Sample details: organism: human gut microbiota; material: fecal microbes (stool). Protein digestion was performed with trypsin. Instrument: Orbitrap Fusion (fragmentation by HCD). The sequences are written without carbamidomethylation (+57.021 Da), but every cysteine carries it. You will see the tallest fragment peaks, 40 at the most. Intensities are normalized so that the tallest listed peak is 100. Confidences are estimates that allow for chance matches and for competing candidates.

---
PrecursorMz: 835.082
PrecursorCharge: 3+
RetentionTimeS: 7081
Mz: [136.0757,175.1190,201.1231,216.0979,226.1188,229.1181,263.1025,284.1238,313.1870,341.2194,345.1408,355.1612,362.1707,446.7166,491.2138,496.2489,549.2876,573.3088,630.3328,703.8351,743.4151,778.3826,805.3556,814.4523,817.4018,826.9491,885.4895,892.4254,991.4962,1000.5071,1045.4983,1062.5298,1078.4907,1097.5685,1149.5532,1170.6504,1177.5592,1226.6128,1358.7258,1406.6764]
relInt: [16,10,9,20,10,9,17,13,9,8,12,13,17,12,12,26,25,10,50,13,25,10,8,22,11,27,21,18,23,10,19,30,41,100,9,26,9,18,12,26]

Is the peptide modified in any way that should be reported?
Negative.

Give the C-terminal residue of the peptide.
R = arginine.

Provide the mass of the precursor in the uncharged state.
Neutral mass = 3 × (m/z − 1.00728) = 2502.224 Da.

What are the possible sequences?
NLGHNLENVASQEPDAALGNGGLGR
Reliability: 99%
Close rivals: none found

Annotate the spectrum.
- y12+, 1097.5685
- y7+, 630.3328
- b10+, 1062.5298
- b13+, 1406.6764
- b9++, 496.2489
- y8+, 743.4151
- y12++, 549.2876
- b9+, 991.4962
- y9+, 814.4523
- y10+, 885.4895
- int(SQ), 216.0979
- b10-NH3+, 1045.4983
- y13+, 1226.6128
- b8+, 892.4254
- int(PDA), 284.1238
- b13++, 703.8351
- int(QEP), 355.1612
- int(SQE), 345.1408
- b8++, 446.7166
- b7+, 778.3826
- y11+, 1000.5071
- y6+, 573.3088
- y1+, 175.1190
- int(AALG), 313.1870
- b11+, 1149.5532

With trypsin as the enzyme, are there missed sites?
The peptide contains none.

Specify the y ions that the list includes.
y1, y6, y7, y8, y9, y10, y11, y12 and y13.

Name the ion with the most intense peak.
Ion: y12+. m/z: 1097.5685. Corresponds to the last 12 residues (PDAALGNGGLGR), charge 1+.